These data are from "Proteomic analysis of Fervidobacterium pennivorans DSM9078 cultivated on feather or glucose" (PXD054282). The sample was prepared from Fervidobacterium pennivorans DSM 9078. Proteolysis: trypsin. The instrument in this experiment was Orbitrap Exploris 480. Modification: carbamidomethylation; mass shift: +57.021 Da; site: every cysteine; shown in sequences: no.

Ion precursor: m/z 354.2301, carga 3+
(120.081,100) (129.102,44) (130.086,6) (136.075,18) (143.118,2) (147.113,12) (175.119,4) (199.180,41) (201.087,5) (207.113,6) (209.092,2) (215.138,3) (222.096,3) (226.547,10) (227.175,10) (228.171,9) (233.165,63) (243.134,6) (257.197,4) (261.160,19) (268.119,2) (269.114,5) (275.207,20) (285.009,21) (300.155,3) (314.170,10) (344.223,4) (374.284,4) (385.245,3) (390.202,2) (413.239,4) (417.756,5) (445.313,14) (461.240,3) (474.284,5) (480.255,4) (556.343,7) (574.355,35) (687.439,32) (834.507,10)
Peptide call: LLFLEAVKK
Confidence in the match: very strong
Lower-ranked matches: none found
Chemical formula: C52H89N11O12
Bonds covered: 6 of 8
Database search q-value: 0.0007
Protein match: Membrane protein (Ferpe_1827, H9UED5)
Residues: 219-227
Taxon: Fervidobacterium pennivorans
Residues the ladder does not order: A6-V7
Fragment ions:
| m/z | ion |
|---|---|
| 120.081 | immonium F |
| 129.102 | y1-18 |
| 130.086 | y1-17 |
| 147.113 | y1 |
| 199.180 | a2 |
| 201.087 | EA internal |
| 215.138 | LE-28 internal |
| 227.175 | b2 |
| 228.171 | VK internal |
| 233.165 | LF-28 internal |
| 243.134 | LE internal |
| 257.197 | y2-18 |
| 261.160 | LF internal |
| 275.207 | y2 |
| 300.155 | EAV internal |
| 314.170 | LEA internal |
| 344.223 | y6^2 |
| 390.202 | FLE internal |
| 413.239 | LEAV internal |
| 417.756 | y7^2 |
| 445.313 | y4 |
| 461.240 | FLEA internal |
| 556.343 | y5-18 |
| 574.355 | y5 |
| 687.439 | y6 |
| 834.507 | y7 |